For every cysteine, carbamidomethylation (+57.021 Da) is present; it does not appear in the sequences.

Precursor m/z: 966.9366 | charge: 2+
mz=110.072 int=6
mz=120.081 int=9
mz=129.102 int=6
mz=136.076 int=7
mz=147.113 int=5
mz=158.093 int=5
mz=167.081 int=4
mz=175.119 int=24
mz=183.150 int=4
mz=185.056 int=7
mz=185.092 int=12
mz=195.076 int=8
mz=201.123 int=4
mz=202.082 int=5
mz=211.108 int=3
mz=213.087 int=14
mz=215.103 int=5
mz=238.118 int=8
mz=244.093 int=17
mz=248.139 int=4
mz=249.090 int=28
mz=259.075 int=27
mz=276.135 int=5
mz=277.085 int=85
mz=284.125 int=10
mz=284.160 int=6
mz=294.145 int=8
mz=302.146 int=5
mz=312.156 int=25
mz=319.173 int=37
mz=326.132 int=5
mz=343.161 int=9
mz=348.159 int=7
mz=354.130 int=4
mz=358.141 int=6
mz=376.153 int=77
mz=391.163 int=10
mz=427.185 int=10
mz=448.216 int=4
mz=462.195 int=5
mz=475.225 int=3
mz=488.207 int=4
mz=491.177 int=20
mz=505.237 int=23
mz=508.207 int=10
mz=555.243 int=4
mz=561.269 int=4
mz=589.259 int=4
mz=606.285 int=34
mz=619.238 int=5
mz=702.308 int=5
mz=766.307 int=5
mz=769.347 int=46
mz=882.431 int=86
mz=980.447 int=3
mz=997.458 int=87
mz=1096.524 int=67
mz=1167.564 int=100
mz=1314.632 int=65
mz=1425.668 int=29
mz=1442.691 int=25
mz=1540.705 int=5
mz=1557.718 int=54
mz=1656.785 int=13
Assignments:
Imm-F: 120.081
Imm-Y: 136.076
y1-17: 158.093
y1: 175.119
b2-64: 213.087
int. VD: 215.103
int. DQ: 244.093
int. QF-28: 248.139
a2: 249.090
b2-18: 259.075
int. QF: 276.135
b2: 277.085
y3-17: 302.146
b3-64: 312.156
y3: 319.173
int. VDQ: 343.161
a3: 348.159
b3-18: 358.141
b3: 376.153
int. DQF: 391.163
b4-64: 427.185
y4: 448.216
int. DQFA: 462.195
y5-17: 488.207
b4: 491.177
y5: 505.237
b5-64: 555.243
y6-17: 589.259
y6: 606.285
b5: 619.238
b6-64: 702.308
b6: 766.307
y7: 769.347
y8: 882.431
y9: 997.458
y10: 1096.524
y11: 1167.564
y12: 1314.632
y13-17: 1425.668
y13: 1442.691
y14: 1557.718
y15: 1656.785
Suggested sequence: M(+15.99)EVDQFAVDLYTGEGSR
ID confidence: 0.99
Mods: oxidation on M1
Formula: C82H125N21O31S
Theoretical neutral mass: 1931.8571 Da
Precursor mass error: +0.8 ppm
Share of listed intensity explained: 89%
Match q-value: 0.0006
From protein: BAG family molecular chaperone regulator 2 (LOC118265917, A0A2H1VHS7)
Precursor neutral mass: 1931.859 Da

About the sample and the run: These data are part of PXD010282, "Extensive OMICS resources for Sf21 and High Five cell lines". The study's record names Spodoptera frugiperda and Trichoplusia ni. Sample details: strain: Sf21; material: cells; extract: tryptic peptides, high pH reversed-phase prefractionated; method: MaxQuant Andromeda peak list, HCD FTMS. Proteins were digested with trypsin. Where isotope peaks gave a fragment's charge, it was converted to its singly charged m/z.